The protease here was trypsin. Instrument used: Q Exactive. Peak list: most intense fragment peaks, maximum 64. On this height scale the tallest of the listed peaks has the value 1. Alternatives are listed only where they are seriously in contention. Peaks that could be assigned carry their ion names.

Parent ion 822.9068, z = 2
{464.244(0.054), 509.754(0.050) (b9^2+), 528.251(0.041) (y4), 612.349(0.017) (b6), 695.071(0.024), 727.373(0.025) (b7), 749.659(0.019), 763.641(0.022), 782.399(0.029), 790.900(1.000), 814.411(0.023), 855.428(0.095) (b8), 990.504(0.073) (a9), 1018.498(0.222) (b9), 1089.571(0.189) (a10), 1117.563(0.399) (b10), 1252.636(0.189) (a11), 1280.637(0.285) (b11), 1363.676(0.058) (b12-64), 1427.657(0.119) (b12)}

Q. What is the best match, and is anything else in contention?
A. [+42.0106]-AATLGRDQYVYM[+15.9949]AK (prob. 99%)

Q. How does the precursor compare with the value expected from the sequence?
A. The deviation from the calculated m/z of 822.9061 is +0.8 ppm.